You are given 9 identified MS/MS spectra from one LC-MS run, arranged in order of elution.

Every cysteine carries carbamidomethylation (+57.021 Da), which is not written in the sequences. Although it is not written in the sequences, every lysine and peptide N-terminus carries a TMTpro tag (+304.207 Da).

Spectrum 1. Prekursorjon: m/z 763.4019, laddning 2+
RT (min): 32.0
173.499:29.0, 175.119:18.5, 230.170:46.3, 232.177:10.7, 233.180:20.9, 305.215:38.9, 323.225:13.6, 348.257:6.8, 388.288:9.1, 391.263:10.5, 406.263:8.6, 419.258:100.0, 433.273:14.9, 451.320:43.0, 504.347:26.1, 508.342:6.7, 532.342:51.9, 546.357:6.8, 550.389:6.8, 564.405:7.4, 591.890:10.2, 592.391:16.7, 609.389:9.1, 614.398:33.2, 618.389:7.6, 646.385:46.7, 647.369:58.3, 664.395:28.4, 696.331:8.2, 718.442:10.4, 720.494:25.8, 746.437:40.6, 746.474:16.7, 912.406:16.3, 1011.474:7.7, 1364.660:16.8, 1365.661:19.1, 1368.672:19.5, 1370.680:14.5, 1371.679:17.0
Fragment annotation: 305.215 = whole tag, 614.398 = y(6), 175.119 = y(1), 912.406 = b(6), 406.263 = b(1), 1011.474 = b(7)
Best candidate: TCGSSDVLAGVR, probability 90%
Chemical formula: C56[13C]7H109N17[15N]2O22S; Calculated monoisotopic mass: 1524.7891 Da; Intensity explained: 14%; Bonds covered: 4 of 11; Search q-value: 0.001; Protein match: Diacylglycerol kinase theta (Dgkq, D3ZEY4); Order taken from the database: C2-D6, L8-V11

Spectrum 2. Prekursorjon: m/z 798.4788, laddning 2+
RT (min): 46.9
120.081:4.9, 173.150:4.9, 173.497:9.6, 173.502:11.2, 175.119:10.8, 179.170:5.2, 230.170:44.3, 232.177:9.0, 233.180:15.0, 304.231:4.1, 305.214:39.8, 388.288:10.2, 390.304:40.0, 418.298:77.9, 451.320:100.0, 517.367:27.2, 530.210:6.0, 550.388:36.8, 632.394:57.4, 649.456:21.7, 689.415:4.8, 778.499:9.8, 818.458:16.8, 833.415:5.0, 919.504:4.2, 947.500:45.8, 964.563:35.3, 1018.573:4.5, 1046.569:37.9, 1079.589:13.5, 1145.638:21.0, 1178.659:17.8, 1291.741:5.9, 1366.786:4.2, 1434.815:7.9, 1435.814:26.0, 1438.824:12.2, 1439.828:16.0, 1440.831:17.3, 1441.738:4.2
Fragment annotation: 451.320 = y(1), 418.298 = b(1), 632.394 = b(3), 947.500 = b(6), 390.304 = a(1), 305.214 = whole tag, 1046.569 = b(7), 550.388 = y(2), 964.563 = y(6), 517.367 = b(2), 649.456 = y(3), 1145.638 = b(8), 1178.659 = y(8), 818.458 = b(5), 1079.589 = y(7), 778.499 = y(4), 689.415 = b(4), 1018.573 = a(7), 919.504 = a(6)
Best candidate: IVDGEEVVK, probability 99%
Chemical formula: C59[13C]14H124N12[15N]4O22; Calculated monoisotopic mass: 1594.9427 Da; Intensity explained: 72%; Bonds covered: 8 of 8; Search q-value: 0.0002; Protein match: Dedicator of cytokinesis 2 (Dock2, A0A8I5ZRT6); Order taken from the database: none

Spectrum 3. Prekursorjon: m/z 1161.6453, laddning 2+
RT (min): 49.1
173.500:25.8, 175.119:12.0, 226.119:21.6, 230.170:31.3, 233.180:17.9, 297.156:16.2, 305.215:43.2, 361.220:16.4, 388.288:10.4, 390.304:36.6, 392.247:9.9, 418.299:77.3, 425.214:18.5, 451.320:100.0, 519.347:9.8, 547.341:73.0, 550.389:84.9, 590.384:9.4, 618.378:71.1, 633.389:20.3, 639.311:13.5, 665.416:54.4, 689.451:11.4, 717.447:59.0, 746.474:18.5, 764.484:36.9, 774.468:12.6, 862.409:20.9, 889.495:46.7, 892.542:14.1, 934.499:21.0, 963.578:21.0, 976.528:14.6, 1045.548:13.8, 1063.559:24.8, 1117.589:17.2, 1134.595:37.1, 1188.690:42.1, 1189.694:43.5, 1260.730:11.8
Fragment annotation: 451.320 = y(1), 550.389 = y(2), 418.299 = b(1), 547.341 = b(2), 618.378 = b(3), 717.447 = b(4), 665.416 = y(3), 889.495 = b(6), 1189.694 = y(8) 13C, 305.215 = whole tag, 1188.690 = y(8), 1134.595 = b(9), 764.484 = y(4), 390.304 = a(1), 1063.559 = b(8), 226.119 = internal-PQ, 963.578 = y(6), 425.214 = internal-PQAQ, 746.474 = y(4)-H2O, 297.156 = internal-APQ, 976.528 = b(7), 892.542 = y(5), 1045.548 = b(8)-H2O, 639.311 = internal-PQAQVD, 774.468 = b(5), 689.451 = a(4), 519.347 = a(2), 590.384 = a(3)
Best candidate: IEAVGDSSAPQAQVDVK, probability 99%
Chemical formula: C88[13C]14H170N22[15N]4O34; Calculated monoisotopic mass: 2321.2724 Da; Intensity explained: 83%; Bonds covered: 15 of 16; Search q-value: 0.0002; Order taken from the database: P10-Q11

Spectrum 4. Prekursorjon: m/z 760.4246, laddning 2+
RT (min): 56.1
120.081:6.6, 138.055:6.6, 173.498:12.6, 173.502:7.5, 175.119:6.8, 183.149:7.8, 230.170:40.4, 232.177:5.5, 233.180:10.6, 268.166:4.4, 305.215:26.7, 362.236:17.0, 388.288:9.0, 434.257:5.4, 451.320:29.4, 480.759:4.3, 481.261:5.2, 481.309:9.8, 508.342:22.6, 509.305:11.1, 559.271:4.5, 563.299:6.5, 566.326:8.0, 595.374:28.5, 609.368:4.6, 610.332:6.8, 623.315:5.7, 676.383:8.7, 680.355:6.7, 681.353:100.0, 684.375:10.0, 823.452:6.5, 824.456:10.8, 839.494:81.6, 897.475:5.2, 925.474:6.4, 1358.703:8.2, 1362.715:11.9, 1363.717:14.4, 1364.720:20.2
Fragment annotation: 681.353 = b(4), 839.494 = y(5), 451.320 = y(1), 595.374 = y(3), 305.215 = whole tag, 508.342 = y(2), 362.236 = b(1), 509.305 = b(2), 481.309 = a(2), 566.326 = b(3), 120.081 = imm F, 925.474 = b(6), 897.475 = a(6)
Best candidate: GFGDPFSGK, probability 99%
Chemical formula: C58[13C]14H108N12[15N]4O19; Calculated monoisotopic mass: 1518.8328 Da; Intensity explained: 58%; Bonds covered: 7 of 8; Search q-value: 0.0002; Protein match: Epidermal growth factor receptor substrate 15-like 1 (Eps15l1, A0A8I6A726); Order taken from the database: P5-F6

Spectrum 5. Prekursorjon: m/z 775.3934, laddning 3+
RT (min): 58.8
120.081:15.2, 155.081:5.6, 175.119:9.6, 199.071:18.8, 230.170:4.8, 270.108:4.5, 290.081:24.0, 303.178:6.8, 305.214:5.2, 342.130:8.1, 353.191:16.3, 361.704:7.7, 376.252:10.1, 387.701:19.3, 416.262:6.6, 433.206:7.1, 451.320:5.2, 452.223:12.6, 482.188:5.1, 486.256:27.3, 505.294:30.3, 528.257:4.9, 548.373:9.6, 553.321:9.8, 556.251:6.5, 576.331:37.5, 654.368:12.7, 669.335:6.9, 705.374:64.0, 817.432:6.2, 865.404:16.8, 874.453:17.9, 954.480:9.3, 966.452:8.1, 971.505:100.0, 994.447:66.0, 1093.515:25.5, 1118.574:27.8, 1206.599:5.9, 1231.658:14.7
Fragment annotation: 971.505 = y(8), 994.447 = b(6), 705.374 = b(4), 576.331 = b(3), 505.294 = b(2), 1118.574 = y(9), 486.256 = y(8)++, 1093.515 = b(7), 290.081 = internal-EC, 874.453 = y(7), 865.404 = b(5), 120.081 = imm F, 1231.658 = y(10), 654.368 = y(5), 376.252 = b(1), 553.321 = y(4), 175.119 = y(1), 954.480 = y(8)-NH3, 966.452 = y(16)-NH3++, 669.335 = internal-PGYTHL, 303.178 = y(2), 416.262 = y(3), 556.251 = internal-PGYTH, 817.432 = y(6), 1206.599 = b(8), 155.081 = internal-PG, 305.214 = whole tag
Best candidate: AEAECEVLFPGYTHLQR, probability 99%
Chemical formula: C97[13C]7H159N25[15N]2O31S; Calculated monoisotopic mass: 2323.1592 Da; Intensity explained: 82%; Bonds covered: 16 of 16; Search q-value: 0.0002; Protein match: Argininosuccinate lyase (Asl, P20673); Order taken from the database: none

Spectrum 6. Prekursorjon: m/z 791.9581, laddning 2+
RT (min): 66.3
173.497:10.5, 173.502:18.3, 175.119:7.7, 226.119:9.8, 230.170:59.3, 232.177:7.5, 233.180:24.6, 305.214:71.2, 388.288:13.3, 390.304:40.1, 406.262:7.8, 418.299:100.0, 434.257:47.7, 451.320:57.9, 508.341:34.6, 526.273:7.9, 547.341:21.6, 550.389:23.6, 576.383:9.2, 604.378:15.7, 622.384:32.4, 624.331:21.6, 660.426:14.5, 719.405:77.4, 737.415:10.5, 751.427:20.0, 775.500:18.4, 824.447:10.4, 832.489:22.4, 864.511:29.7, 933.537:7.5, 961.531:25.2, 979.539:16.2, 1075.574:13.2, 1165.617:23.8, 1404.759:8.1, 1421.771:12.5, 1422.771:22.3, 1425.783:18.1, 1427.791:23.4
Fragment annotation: 418.299 = b(1), 719.405 = b(3), 305.214 = whole tag, 451.320 = y(1), 390.304 = a(1), 508.341 = y(2), 622.384 = y(3), 864.511 = y(5), 961.531 = b(5), 1165.617 = y(7), 832.489 = b(4), 751.427 = y(4), 979.539 = y(6), 604.378 = b(2), 1075.574 = b(6), 576.383 = a(2), 933.537 = a(5)
Best candidate: LWDLENGK, probability 99%
Chemical formula: C60[13C]14H117N13[15N]4O20; Calculated monoisotopic mass: 1581.9012 Da; Intensity explained: 59%; Bonds covered: 7 of 7; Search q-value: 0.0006; Protein match: Superkiller complex protein 8 (Skic8, Q4V7A0); Order taken from the database: none

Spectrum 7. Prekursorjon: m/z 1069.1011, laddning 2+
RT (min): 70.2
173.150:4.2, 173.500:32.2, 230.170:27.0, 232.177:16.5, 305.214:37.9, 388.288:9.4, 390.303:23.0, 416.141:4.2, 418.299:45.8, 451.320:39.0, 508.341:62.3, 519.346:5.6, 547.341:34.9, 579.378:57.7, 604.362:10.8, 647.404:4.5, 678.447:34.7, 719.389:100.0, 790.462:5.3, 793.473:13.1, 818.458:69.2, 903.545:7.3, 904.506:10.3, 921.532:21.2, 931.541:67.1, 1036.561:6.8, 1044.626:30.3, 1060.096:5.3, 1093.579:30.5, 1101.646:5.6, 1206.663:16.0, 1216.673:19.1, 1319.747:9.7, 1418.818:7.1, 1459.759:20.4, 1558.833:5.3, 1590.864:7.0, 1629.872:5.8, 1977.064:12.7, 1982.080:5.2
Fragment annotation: 719.389 = b(4), 818.458 = b(5), 931.541 = b(6), 508.341 = y(2), 579.378 = y(3), 418.299 = b(1), 451.320 = y(1), 305.214 = whole tag, 547.341 = b(2), 678.447 = y(4), 1093.579 = y(8), 1044.626 = b(7), 390.303 = a(1), 921.532 = y(6), 1459.759 = b(11), 1216.673 = b(9), 1206.663 = y(9), 793.473 = y(5), 604.362 = b(3), 904.506 = y(6)-NH3, 1319.747 = y(10), 903.545 = a(6), 1418.818 = y(11), 1590.864 = y(13), 1036.561 = y(7), 1629.872 = b(13), 1101.646 = b(8), 519.346 = a(2), 1060.096 = precursor-H2O++, 1558.833 = b(12), 790.462 = a(5), 416.141 = internal-GDQD
Best candidate: LEGDVLLGDQDVAGK, probability 99%
Chemical formula: C81[13C]14H159N19[15N]4O31; Calculated monoisotopic mass: 2136.1923 Da; Intensity explained: 88%; Bonds covered: 14 of 14; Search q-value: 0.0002; Protein match: AHNAK nucleoprotein 2 (Ahnak2, A0A8I6AAE1); Order taken from the database: none

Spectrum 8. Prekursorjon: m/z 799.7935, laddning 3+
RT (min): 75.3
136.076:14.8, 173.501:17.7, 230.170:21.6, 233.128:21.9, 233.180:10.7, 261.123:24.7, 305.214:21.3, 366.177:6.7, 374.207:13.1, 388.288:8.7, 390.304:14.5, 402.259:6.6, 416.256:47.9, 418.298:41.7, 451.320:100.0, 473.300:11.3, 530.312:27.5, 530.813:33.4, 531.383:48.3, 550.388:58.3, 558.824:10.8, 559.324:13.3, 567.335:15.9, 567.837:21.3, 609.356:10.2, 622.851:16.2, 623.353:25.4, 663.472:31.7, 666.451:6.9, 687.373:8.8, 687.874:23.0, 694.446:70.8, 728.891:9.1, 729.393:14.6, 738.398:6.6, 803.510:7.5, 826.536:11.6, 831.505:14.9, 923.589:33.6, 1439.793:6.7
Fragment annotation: 451.320 = y(1), 694.446 = b(3), 550.388 = y(2), 531.383 = b(2), 416.256 = b(4)++, 418.298 = b(1), 923.589 = y(5), 530.813 = b(6)++ 13C, 663.472 = y(3), 530.312 = b(6)++, 261.123 = internal-PY, 233.128 = internal-PY-CO, 305.214 = whole tag, 622.851 = b(8)++, 831.505 = b(4), 136.076 = imm Y, 729.393 = b(10)-H2O++ 13C, 390.304 = a(1), 559.324 = b(7)++ 13C, 374.207 = internal-PYL, 826.536 = y(4), 558.824 = b(7)++, 728.891 = b(10)-H2O++, 687.373 = b(9)++, 803.510 = a(4), 666.451 = a(3), 366.177 = internal-HLD
Best candidate: IIYHLDGQETPYLVK, probability 99%
Chemical formula: C100[13C]14H179N21[15N]4O30; Calculated monoisotopic mass: 2396.3601 Da; Intensity explained: 80%; Bonds covered: 13 of 14; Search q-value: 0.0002; Protein match: Dishevelled segment polarity protein 3 (Dvl3, A0A8I6GKX7); Order taken from the database: L5-D6

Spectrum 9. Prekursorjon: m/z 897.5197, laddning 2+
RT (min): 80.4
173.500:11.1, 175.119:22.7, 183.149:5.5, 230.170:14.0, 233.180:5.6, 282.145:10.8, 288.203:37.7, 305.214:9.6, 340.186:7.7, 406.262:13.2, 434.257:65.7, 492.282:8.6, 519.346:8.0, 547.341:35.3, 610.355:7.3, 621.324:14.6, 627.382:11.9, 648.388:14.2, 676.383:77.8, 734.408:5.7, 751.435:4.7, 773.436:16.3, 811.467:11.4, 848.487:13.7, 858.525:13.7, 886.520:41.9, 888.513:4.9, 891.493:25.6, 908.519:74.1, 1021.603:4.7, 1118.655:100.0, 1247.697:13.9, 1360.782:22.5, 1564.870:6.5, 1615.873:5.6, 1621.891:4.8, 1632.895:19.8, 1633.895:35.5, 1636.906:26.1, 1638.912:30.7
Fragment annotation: 1118.655 = y(10), 676.383 = b(3), 908.519 = y(8), 434.257 = b(1), 886.520 = b(5), 288.203 = y(2), 547.341 = b(2), 891.493 = y(8)-NH3, 175.119 = y(1), 1360.782 = y(12), 773.436 = b(4), 621.324 = internal-PPSPLE, 648.388 = a(3), 1247.697 = y(11), 858.525 = a(5), 406.262 = a(1), 627.382 = y(5), 811.467 = y(7), 282.145 = internal-PPS, 305.214 = whole tag, 492.282 = internal-PLPPS, 519.346 = a(2), 340.186 = internal-LEP, 610.355 = y(5)-NH3, 888.513 = precursor-H2O++, 1021.603 = y(9)
Best candidate: ELEPLPPSPLELR, probability 99%
Chemical formula: C76[13C]7H137N17[15N]2O24; Calculated monoisotopic mass: 1793.0259 Da; Intensity explained: 78%; Bonds covered: 9 of 12; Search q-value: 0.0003; Protein match: Adhesion G protein-coupled receptor B1 (Adgrb1, C0HL12); Order taken from the database: P7-S8, P9-E11

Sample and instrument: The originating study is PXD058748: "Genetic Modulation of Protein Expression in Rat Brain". The material is from Rattus norvegicus. Sample details: material: whole brain. Digest: trypsin. Spectra were acquired by HCD fragmentation; the instrument was Orbitrap Fusion.